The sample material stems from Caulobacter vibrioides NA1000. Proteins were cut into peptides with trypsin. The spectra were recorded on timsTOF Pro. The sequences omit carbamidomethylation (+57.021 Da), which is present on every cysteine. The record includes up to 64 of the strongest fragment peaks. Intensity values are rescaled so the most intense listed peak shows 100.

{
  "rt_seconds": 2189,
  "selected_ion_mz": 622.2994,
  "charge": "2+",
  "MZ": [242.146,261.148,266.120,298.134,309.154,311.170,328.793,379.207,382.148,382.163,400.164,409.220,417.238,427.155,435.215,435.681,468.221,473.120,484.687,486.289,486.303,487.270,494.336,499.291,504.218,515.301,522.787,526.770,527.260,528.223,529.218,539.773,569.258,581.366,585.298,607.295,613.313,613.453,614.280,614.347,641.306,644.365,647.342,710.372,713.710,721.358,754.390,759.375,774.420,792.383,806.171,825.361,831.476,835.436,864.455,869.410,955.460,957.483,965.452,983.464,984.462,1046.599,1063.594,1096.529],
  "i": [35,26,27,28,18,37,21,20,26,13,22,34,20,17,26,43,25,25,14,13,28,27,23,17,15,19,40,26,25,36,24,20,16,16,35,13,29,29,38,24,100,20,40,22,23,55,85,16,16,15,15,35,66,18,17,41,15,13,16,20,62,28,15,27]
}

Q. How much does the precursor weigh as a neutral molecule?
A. 1242.584 Da, where the mass equals 2 times (m/z − 1.00728).

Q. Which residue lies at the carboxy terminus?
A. E (glutamate).

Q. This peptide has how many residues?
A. Length: 10 residues.

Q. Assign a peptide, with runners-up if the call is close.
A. FDHQLLDNLE (firm)

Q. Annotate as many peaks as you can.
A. 261.148: y2+, 382.148: b3-H2O+, 400.164: b3+, 435.215: b7++, 528.223: b4+, 539.773: b9-H2O++, 585.298: y5-H2O+, 613.313: a5+, 641.306: b5+, 754.390: b6+, 869.410: b7+, 965.452: b8-H2O+, 983.464: b8+

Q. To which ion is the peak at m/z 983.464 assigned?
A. The ion b8+ gives the peak at m/z 983.464; it corresponds to the first 8 residues (FDHQLLDN), charge 1+.

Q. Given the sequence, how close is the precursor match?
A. From the calculated m/z, 622.3013, an error of -3.1 ppm follows.

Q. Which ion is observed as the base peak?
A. The peak at m/z 641.306 is the ion b5+, which here means the first 5 residues (FDHQL), charge 1+.

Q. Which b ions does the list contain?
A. b3, b4, b5, b6, b7 and b8.